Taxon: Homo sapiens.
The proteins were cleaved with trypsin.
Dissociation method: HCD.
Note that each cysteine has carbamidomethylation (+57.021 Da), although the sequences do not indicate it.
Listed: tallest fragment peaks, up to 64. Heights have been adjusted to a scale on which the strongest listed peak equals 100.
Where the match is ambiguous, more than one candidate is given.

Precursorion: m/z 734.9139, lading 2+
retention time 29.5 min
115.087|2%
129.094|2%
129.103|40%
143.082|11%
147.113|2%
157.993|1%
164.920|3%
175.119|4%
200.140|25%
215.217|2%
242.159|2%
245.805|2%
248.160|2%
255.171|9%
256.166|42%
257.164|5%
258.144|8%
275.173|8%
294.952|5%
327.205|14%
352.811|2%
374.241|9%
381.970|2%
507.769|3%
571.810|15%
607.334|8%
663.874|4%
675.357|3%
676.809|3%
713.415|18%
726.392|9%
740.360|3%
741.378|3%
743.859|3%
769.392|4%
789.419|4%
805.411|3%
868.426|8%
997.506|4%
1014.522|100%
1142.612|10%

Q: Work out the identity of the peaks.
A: y1 (147.11); y2 (275.17); y3 (374.24); y6 (675.36); y7 (789.42); y9 (1014.52); y9++ (507.77); y10 (1142.61); y10++ (571.81); y11++ (607.33); y12++ (663.87); b1 (143.08); b2 (256.17); b3 (327.21); y1-H2O (129.10); y2-H2O (257.16); y2-NH3 (258.14); y9-NH3 (997.51); a1 (115.09); p-NH3++ (726.39); internal AK (200.14)

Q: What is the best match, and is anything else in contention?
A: [Carbamyl]-VLAKPQNTAEVQK
P(correct): 99%
Alternatives: none in contention

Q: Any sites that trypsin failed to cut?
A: No.